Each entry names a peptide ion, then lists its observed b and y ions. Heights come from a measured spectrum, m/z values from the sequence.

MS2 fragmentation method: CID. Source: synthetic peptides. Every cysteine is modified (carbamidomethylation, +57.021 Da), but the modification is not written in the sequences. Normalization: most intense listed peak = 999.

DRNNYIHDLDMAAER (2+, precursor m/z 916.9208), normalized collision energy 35
446.236 ... 10 = y4
500.221 ... 10 = b4
571.273 ... 10 = b9^2
577.276 ... 559 = y5
628.786 ... 60 = b10^2
663.284 ... 20 = b5
692.303 ... 20 = y6
694.307 ... 20 = b11^2
729.825 ... 30 = b12^2
765.344 ... 20 = b13^2
776.369 ... 40 = b6
781.357 ... 10 = y13^2
805.387 ... 440 = y7
829.865 ... 20 = b14^2
859.407 ... 999 = y14^2
920.414 ... 10 = y8
1028.454 ... 400 = b8
1057.473 ... 70 = y9
1141.538 ... 70 = b9
1170.557 ... 30 = y10
1256.565 ... 360 = b10
1333.620 ... 20 = y11
1447.663 ... 10 = y12
1561.706 ... 30 = y13
1658.723 ... 50 = b14

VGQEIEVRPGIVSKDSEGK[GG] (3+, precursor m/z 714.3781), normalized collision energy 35
261.156 ... 40 = y1
285.156 ... 40 = b3
318.177 ... 40 = y2
389.190 ... 10 = y6^2
414.198 ... 90 = b4
432.707 ... 20 = y7^2
447.220 ... 10 = y3
456.251 ... 30 = b8^2
482.241 ... 50 = y8^2
527.282 ... 100 = b5
533.288 ... 10 = b10^2
534.252 ... 40 = y4
538.783 ... 10 = y9^2
567.293 ... 30 = y10^2
589.830 ... 70 = b11^2
615.820 ... 170 = y11^2
639.364 ... 160 = b12^2
649.279 ... 50 = y5
656.325 ... 599 = b6
682.880 ... 130 = b13^2
693.870 ... 250 = y12^2
743.405 ... 300 = y13^2
755.393 ... 50 = b7
777.374 ... 30 = y6
804.441 ... 40 = b15^2
807.926 ... 859 = y14^2
847.957 ... 40 = b16^2
864.406 ... 999 = y7
911.495 ... 100 = b8
912.479 ... 130 = b17^2
928.989 ... 679 = y16^2
940.989 ... 40 = b18^2
963.474 ... 60 = y8
993.019 ... 70 = y17^2
1021.529 ... 230 = y18^2
1065.569 ... 10 = b10
1230.632 ... 50 = y11

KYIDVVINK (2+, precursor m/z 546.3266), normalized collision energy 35
261.156 ... 150 = y2
292.166 ... 90 = b2
359.710 ... 20 = b6^2
374.240 ... 140 = y3
405.250 ... 70 = b3
416.252 ... 20 = b7^2
473.308 ... 230 = y4
482.279 ... 80 = y8^2
520.277 ... 250 = b4
572.377 ... 270 = y5
619.345 ... 280 = b5
687.404 ... 340 = y6
718.413 ... 220 = b6
800.488 ... 649 = y7
831.497 ... 220 = b7
945.540 ... 120 = b8
963.551 ... 999 = y8

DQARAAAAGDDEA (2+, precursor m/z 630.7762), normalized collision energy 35
244.093 ... 30 = b2
315.130 ... 20 = b3
334.124 ... 30 = y3
449.151 ... 20 = y4
464.218 ... 10 = b10^2
471.231 ... 60 = b4
506.173 ... 340 = y5
521.731 ... 90 = b11^2
542.268 ... 80 = b5
573.263 ... 40 = y12^2
577.210 ... 569 = y6
586.252 ... 999 = b12^2
613.305 ... 420 = b6
648.247 ... 250 = y7
684.342 ... 539 = b7
719.284 ... 40 = y8
755.379 ... 639 = b8
790.321 ... 50 = y9
812.401 ... 80 = b9
927.428 ... 110 = b10
946.422 ... 30 = y10
1017.460 ... 80 = y11
1042.455 ... 100 = b11